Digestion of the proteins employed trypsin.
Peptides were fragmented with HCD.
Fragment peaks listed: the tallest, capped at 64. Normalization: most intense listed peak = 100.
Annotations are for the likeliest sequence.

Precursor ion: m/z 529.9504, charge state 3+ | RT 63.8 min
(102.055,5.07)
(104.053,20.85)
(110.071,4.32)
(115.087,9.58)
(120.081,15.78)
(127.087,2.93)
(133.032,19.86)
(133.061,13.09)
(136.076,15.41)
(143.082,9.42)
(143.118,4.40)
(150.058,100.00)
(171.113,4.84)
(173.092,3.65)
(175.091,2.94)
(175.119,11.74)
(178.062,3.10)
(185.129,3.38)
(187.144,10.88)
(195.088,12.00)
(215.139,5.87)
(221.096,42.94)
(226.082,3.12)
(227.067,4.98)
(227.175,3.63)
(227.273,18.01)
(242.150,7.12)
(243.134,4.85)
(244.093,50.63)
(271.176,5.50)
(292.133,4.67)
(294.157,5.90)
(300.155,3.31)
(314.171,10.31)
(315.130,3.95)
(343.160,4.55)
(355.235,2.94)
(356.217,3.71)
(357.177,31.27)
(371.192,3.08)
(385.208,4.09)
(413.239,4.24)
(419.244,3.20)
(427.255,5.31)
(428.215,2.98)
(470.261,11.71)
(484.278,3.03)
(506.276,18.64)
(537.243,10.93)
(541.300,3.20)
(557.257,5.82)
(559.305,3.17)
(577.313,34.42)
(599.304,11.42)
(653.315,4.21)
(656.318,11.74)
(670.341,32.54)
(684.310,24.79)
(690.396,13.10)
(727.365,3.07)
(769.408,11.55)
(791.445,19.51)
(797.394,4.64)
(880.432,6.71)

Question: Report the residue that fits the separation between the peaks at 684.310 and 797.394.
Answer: gap=113.084; residue=leucine or isoleucine (L/I); residue mass=113.084

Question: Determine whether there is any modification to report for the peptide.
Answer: Modifications to report: none.

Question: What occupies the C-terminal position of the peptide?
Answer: It is arginine (R).

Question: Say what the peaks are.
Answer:
* 244.093 = int(GAD)
* 577.313 = y5+
* 684.310 = b7+
* 104.053 = immonium M
* 791.445 = y7+
* 506.276 = y4+
* 120.081 = immonium F
* 690.396 = y6+
* 195.088 = b2+
* 175.119 = y1+
* 656.318 = a7+
* 537.243 = b6+
* 880.432 = b9-H2O+
* 294.157 = b3+
* 271.176 = y2-NH3+
* 797.394 = b8+
* 343.160 = int(VGAD)
* 110.071 = immonium H
* 419.244 = y3+
* 559.305 = y5-H2O+

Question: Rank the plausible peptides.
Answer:
#1 GHVGADFITLASMLR (prob. 0.99)

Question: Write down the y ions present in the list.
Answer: y1, y3, y4, y5, y6 and y7.